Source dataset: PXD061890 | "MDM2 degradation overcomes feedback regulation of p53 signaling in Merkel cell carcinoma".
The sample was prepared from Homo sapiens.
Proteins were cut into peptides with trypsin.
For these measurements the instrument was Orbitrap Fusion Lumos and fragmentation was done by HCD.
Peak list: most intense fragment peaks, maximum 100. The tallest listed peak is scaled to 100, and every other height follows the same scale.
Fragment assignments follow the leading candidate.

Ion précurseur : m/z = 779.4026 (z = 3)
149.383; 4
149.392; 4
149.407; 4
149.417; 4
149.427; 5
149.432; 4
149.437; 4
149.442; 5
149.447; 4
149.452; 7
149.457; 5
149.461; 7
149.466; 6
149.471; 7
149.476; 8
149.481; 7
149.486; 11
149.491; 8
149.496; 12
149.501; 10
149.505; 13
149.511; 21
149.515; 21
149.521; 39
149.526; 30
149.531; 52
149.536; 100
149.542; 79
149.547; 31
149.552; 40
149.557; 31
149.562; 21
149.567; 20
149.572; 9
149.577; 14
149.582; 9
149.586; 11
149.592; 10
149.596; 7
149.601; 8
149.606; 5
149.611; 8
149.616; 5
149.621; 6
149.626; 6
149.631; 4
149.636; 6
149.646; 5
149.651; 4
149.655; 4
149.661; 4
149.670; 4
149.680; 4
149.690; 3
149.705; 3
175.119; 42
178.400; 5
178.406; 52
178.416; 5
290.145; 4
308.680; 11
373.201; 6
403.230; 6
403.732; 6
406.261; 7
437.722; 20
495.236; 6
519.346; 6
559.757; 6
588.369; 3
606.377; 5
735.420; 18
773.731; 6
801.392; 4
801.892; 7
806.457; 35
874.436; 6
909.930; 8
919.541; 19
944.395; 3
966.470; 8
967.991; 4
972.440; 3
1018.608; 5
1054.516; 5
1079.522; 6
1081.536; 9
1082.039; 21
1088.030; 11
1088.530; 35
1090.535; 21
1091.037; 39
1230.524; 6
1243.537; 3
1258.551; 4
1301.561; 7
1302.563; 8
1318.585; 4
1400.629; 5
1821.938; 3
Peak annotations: y1 +R = 175.119, y2 +D = 290.145, y3 +L = 403.230, y5^2 +GR = 308.680, y6^2 +E = 373.201, y7 +E = 874.436, y7^2 = 437.722, y8^2 +D = 495.236, y9^2 +E = 559.757, y11 +AE = 1318.585, y14^2 +AIV = 801.392, b1 +(+304.21)-T = 406.261, b2 +I = 519.346, b3 +S = 606.377, b4 +E = 735.420, b5 +A = 806.457, b6 +I = 919.541, b7 +V = 1018.608, b17^2 = 1081.536, y8-17 = 972.440, y10-17 = 1230.524, y11-17 = 1301.561, y12-17 = 1400.629, b3-18 = 588.369, prec-17^3 = 773.731, b17^2 iso1 = 1082.039, y11-17 iso1 = 1302.563
Leading candidate: (+304.21)-TISEAIVAEEDEEGRLDR [confident]
Theoretical neutral mass: 2335.1828 Da; Mass error: +1.4 ppm; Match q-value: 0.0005; From protein: Zinc finger protein 830 (ZNF830, Q96NB3); Position in protein: 286-303; Neutral mass: 2335.186 Da; Specificity: one end was not made by the enzyme; Order taken from the database: A8-E9, G14-R15